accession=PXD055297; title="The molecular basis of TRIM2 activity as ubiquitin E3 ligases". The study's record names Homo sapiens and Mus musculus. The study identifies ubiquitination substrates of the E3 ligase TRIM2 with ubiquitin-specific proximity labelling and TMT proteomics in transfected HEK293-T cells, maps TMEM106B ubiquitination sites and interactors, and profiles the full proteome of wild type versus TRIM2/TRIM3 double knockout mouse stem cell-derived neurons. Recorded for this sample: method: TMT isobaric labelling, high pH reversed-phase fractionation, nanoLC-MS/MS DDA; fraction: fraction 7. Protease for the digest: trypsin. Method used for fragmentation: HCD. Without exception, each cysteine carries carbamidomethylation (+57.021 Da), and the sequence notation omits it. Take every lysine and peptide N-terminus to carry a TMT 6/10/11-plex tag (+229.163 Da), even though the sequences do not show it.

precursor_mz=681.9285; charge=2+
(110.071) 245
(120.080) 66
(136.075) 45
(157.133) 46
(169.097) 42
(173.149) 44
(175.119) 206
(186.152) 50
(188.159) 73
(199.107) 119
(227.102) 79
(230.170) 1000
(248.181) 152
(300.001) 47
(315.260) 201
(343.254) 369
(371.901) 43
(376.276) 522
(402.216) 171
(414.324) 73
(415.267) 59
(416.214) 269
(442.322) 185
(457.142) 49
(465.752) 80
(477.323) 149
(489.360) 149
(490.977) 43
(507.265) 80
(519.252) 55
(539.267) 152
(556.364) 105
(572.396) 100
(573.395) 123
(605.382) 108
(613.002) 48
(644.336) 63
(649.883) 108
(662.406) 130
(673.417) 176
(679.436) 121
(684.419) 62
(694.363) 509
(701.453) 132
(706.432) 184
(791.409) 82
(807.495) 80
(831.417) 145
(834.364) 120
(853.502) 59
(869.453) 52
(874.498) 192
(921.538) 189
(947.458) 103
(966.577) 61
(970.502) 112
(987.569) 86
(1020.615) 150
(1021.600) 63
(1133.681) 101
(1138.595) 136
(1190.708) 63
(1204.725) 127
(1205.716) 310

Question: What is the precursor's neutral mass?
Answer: By the relation M = (m/z − 1.00728) × 2, M is 1361.842 Da.

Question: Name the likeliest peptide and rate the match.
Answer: LVNQW(kyn)IK - probable

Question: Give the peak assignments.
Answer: 230.170 cleaved tag, 376.276 y1, 343.254 b1, 315.260 a1, 874.498 b5, 921.538 y5, 442.322 b2, 673.417 prec-NH3²⁺, 1020.615 y6, 489.360 y2, 662.406 y3-NH3, 679.436 y3, 556.364 b3, 987.569 b6, 807.495 y4, 414.324 a2, 684.419 b4

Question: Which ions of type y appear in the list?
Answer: y1, y2, y3, y4, y5 and y6.

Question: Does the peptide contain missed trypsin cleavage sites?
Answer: Count: 0.

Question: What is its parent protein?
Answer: DNA mismatch repair protein Msh2 (MSH2, P43246, Homo sapiens), residues 341 to 347 (other genes whose proteins hold it: 1).

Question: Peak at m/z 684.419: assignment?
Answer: The signal at m/z 684.419 corresponds to b4, namely the first 4 residues (LVNQ), charge 1+.